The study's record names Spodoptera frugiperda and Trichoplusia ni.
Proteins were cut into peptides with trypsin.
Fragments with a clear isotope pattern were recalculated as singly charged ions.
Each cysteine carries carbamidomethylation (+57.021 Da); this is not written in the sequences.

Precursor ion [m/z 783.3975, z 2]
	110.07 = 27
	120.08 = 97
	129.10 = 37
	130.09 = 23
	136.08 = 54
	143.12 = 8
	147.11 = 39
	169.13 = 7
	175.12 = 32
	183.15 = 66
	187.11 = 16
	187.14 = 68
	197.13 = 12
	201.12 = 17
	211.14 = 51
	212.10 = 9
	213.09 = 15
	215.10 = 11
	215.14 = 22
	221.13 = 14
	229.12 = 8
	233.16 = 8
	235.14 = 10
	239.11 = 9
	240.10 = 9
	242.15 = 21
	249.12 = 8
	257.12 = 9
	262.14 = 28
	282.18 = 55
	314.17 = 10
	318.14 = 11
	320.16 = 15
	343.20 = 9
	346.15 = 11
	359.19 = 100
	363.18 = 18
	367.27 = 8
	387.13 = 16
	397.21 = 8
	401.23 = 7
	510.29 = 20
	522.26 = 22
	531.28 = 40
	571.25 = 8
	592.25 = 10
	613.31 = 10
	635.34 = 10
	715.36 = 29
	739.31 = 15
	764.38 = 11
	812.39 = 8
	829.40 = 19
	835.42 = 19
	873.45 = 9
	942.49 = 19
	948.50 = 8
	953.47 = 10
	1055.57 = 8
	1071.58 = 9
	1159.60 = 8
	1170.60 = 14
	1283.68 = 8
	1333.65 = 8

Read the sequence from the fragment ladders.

The precursor m/z of 783.3975 at charge 2+ translates to a neutral mass of 1564.780 Da.

With water plus a proton (19.018) as the starting point, the y ladder from the C-terminus reads:
y1 147.11: +128.09 = K
y2 262.14: +115.03 = D
y3 359.19: +97.05 = P
y4 522.26: +163.07 = Y
y5 635.34: +113.08 = L/I
y6 764.38: +129.04 = E
y7 835.42: +71.04 = A
y8 948.50: +113.08 = L/I
Mass difference, last y ion to MH+: 617.29 = an unread stretch

b fragments, read from the N-terminus, starting with one proton (1.007):
b2 215.14: +214.13 = a gap consistent with L/I + T
b3 343.20: +128.06 = Q

The complement of y 948.50 lies 275.10 from b 343.20: a gap consistent with M(+15.99) + Q

Reading, N- to C-terminus: <gap 214.13>Q<gap 275.10>LAELYPDK (unresolved stretches are given as masses). L = Leu or Ile.

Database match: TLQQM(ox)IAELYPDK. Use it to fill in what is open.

TL accounts for the 214.13 gap (calc. 214.132).
QM(ox) accounts for the 275.10 gap (calc. 275.094).
Its calculated mass is 1564.781 Da, and the precursor gives 1564.780.

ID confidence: 99%
Annotation:
y3: 359.19
a2: 187.14
imm(Y): 136.08
y1: 147.11
y1-H2O: 129.10
y2: 262.14
y1-NH3: 130.09
b2: 215.14
y4: 522.26
y7: 835.42
b2-H2O: 197.13
y6: 764.38
internal-IAE: 314.17
y5: 635.34
b3: 343.20
y8: 948.50
y10-CH4SO: 1159.60
y11-H2O: 1333.65